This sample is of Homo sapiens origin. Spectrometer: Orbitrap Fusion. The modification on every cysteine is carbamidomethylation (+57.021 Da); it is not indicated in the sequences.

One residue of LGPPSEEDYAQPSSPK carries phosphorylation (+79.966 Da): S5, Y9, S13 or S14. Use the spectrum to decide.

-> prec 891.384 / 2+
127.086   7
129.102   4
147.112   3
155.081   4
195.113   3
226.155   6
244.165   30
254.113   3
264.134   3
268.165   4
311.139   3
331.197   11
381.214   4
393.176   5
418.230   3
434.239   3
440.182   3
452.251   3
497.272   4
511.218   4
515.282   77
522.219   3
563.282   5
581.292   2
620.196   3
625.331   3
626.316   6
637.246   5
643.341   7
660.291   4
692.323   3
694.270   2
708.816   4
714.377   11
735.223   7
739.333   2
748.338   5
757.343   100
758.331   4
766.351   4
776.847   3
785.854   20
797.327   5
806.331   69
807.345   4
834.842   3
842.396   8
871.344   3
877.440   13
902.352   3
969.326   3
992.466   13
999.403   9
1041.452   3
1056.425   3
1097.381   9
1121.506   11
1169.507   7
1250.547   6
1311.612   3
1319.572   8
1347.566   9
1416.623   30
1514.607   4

Position of the modification: S5. Written out: LGPPS(+79.97)EEDYAQPSSPK. S5 accounts for y8 at 877.440, y9 at 992.466 and y10 at 1121.506, which Y9 cannot do. When tested against y5 at 515.282, y8 at 877.440 and y9 at 992.466, the placement at S5 holds and the placement at S13 does not. Ion(s) y5 at 515.282, y8 at 877.440 and y9 at 992.466: match for S5, no match for S14.

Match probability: 99%
Matched peaks:
127.086	int GP-CO
129.102	y1-H2O
147.112	y1
155.081	int GP
195.113	int PP
226.155	y2-H2O
244.165	y2
268.165	b3
331.197	y3
418.230	y4
434.239	b5-H3PO4
497.272	y5-H2O
515.282	y5
563.282	b6-H3PO4
620.196	int PPS(+79.97)EE
625.331	y6-H2O
626.316	y6-NH3
643.341	y6
660.291	y12-H3PO4++
692.323	b7-H3PO4
708.816	y13-H3PO4++
714.377	y7
735.223	int PPS(+79.97)EED
757.343	y14-H3PO4++
785.854	y15-H3PO4++
797.327	y14-H2O++
806.331	y14++
807.345	b8-H3PO4
834.842	y15++
842.396	precursor-H3PO4++
877.440	y8
992.466	y9
1041.452	b10-H3PO4
1121.506	y10
1169.507	b11-H3PO4
1250.547	y11
1319.572	y12-H3PO4
1416.623	y13-H3PO4
1514.607	y13